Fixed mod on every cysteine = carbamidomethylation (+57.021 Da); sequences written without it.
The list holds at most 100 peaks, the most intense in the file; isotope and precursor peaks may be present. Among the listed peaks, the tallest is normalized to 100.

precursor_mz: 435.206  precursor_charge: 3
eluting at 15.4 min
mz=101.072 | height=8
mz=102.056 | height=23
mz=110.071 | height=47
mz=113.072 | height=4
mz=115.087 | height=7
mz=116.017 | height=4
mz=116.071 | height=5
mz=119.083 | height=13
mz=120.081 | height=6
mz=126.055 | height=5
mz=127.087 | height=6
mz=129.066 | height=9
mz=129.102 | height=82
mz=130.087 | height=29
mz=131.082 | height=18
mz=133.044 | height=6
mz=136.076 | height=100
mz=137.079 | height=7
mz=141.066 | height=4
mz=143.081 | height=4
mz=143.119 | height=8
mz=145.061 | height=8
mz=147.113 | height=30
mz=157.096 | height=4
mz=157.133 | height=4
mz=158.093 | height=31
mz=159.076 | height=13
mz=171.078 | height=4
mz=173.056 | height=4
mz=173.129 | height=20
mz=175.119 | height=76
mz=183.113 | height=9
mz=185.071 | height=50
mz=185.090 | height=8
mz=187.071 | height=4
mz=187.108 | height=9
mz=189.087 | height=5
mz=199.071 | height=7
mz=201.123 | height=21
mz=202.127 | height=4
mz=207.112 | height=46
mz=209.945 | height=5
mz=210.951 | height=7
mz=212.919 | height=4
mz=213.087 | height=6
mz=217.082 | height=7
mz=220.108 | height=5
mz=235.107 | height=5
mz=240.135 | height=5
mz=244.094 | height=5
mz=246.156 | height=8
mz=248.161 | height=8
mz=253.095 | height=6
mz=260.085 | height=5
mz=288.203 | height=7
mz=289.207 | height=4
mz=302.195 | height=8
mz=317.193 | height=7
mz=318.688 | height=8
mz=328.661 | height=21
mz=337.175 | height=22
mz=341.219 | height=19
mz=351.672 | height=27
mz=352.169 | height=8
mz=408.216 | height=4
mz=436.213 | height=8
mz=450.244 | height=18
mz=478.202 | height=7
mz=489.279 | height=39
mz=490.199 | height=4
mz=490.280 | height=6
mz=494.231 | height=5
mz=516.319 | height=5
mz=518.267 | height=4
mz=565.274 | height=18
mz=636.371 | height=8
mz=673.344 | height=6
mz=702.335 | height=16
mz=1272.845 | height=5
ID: TQSGDIHDQFR [0.99]
PTMs: none | Elemental formula: C54H82N18O20 | Monoisotopic mass: 1302.5953 Da | Explained intensity: 24% | Cleavages seen: 6 of 10 | From protein: GOLD domain-containing protein (PTTT1_LOCUS17216, A0A8J9STV0) | Neutral mass: 1302.596 Da | Stretches of unproven order: T1-S3, G4-D5, Q9-F10
Assigned peaks: [(175.12, "y1"), (110.07, "H immonium"), (158.09, "y1-NH3"), (351.67, "y5 2+"), (565.27, "y4"), (450.24, "y3"), (702.34, "y5"), (101.07, "Q immonium"), (213.09, "b2-NH3"), (120.08, "F immonium"), (494.23, "y8 2+"), (408.22, "y6 2+")]

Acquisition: The material is from Phaeodactylum tricornutum. 20 µg protein stacked in NuPAGE gel, in-gel trypsin digestion, tip-based strong cation exchange into 4 fractions, C18 desalting; nanoLC (Reprosil C18, 140 min gradient) on Q Exactive HF, data-dependent MS/MS. Sample conditions: strain: Pt1 CCMP2561; material: cells; time: 7 days. Proteins were proteolysed with trypsin. Instrument: Q Exactive HF (fragmentation by HCD).